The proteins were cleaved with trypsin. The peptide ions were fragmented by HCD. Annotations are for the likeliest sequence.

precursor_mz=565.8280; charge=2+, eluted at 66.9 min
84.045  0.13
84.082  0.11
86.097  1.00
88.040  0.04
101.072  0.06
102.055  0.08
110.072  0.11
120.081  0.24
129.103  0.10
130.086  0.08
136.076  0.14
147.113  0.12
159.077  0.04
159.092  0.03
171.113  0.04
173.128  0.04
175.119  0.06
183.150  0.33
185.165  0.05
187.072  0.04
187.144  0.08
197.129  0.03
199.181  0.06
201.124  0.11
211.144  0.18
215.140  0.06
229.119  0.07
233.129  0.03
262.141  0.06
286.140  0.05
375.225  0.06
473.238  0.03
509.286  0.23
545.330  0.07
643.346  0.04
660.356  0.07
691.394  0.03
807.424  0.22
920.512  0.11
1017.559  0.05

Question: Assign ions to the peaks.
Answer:
147.11 y1 +K
262.14 y2 +D
375.23 y3 +L
545.33 y5 +GI
660.36 y6 +D
807.42 y7 +F
920.51 y8 +L
1017.56 y9 +P
509.29 y9^2
211.14 b2 +IP
643.35 b6
129.10 y1-18
130.09 y1-17
183.15 a2
171.11 int GI
201.12 int LD-28
229.12 int LD
286.14 int DGI
473.24 int PLFD
84.08 imm(K-17)
86.10 imm(L/I)
88.04 imm(D)
120.08 imm(F)

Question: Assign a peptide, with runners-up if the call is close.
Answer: {"IPLFDGILDK": "99%"}

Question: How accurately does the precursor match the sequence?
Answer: Calculated m/z 565.8264 implies an error of +2.8 ppm.

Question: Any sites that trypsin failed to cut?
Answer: No missed cleavages.